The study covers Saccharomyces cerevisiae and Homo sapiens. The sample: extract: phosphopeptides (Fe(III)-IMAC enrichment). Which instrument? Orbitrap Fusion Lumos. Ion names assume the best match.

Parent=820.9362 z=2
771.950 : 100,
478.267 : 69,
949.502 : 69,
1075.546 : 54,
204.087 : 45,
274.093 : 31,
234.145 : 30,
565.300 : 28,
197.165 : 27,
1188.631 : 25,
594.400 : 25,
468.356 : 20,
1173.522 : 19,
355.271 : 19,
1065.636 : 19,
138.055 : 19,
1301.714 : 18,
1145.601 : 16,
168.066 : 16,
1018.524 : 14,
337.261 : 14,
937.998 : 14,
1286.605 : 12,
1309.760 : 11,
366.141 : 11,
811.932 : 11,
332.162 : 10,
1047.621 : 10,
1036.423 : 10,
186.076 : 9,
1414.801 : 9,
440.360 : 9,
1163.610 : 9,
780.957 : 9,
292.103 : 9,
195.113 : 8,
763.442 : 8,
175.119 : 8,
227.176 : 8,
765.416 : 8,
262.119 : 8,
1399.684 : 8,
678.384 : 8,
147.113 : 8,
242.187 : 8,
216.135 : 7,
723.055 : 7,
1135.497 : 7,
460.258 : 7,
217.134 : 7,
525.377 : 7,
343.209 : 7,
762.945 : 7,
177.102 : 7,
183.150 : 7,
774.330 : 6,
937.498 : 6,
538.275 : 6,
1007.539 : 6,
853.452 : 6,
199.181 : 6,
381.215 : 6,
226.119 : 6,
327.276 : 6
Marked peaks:
147.113	y1 +K
234.145	y2 +S
381.215	y3 +F
478.267	y4 +P
565.300	y5 +S
678.384	y6 +L
765.416	y7 +S
949.502	y9 +PS
1173.522	y11 +GS[+79.9663]
1286.605	y12 +L
1399.684	y13 +L
242.187	b2 +KL
355.271	b3 +L
468.356	b4 +L
525.377	b5 +G
1163.610	b11
216.135	y2-H2O
460.258	y4-H2O
1018.524	y10-H3PO4
1075.546	y11-H3PO4
538.275	y11-H3PO4^2
1188.631	y12-H3PO4
1301.714	y13-H3PO4
1414.801	y14-H3PO4
337.261	b3-H2O
594.400	b6-H3PO4
1065.636	b11-H3PO4
1145.601	b11-H2O
1309.760	b13-H3PO4
327.276	a3
440.360	a4
771.950	p-H3PO4^2
811.932	p-H2O^2
199.181	internal LL-CO
227.176	internal LL
332.162	internal SPF
Putative IDs: {"KLLLGS[+79.9663]PSSLSPFSK": 0.99}
Chemical formula: C72H122N17O24P
Calculated monoisotopic mass: 1639.8586 Da
Error: -0.5 ppm
Precursor neutral mass: 1639.858 Da
Residues whose order the peaks leave open: K1-L2, P7-S8